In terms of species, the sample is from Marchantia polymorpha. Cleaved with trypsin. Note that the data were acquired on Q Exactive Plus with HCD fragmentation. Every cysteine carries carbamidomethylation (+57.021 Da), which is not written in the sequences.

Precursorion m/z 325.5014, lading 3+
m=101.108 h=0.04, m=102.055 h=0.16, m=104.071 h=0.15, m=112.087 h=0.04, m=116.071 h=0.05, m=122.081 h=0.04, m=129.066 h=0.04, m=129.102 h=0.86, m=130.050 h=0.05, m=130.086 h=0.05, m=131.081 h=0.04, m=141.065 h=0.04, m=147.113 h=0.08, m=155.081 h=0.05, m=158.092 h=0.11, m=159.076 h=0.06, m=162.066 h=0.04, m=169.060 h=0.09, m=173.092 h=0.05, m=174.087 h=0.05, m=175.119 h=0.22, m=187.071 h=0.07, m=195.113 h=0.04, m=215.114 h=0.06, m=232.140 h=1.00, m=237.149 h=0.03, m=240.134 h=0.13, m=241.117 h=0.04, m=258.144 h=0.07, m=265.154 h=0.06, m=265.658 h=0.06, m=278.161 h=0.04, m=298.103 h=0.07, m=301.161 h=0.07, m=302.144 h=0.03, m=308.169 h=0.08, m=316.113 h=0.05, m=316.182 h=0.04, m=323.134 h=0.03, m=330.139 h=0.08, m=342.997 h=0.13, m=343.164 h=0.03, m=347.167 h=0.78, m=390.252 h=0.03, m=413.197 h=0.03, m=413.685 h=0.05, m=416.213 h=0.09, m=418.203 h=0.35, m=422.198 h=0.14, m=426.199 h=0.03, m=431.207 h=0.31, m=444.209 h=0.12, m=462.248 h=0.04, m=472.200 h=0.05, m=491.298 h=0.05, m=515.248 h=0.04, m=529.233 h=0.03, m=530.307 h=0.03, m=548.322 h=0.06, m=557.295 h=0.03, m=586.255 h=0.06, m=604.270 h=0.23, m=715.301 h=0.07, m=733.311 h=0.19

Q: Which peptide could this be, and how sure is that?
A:
* IKEGEAN(deam)GR | 99%

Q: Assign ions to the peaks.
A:
ion	m/z
y(1)	175.119
y(2)	232.140
y(3)	347.167
y(3) 2+	174.087
y(4)	418.203
y(6)	604.270
y(7)	733.311
y(8) 2+	431.207
b(5)	557.295
y(1)-NH3	158.092
y(2)-NH3	215.114
y(3)-NH3	330.139
y(5)-H2O	529.233
y(6)-H2O	586.255
y(7)-H2O	715.301
y(8)-H2O 2+	422.198
int. EG-CO	159.076
int. EG-H2O	169.060
int. EG	187.071
int. KE-H2O	240.134
int. KE	258.144
int. EGE-H2O	298.103
int. EGE	316.113
int. KEGE	444.209
imm. K	101.108
imm. E	102.055
imm. R-NH3	112.087

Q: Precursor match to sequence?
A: m/z (calc) = 325.5016; error = -0.5 ppm.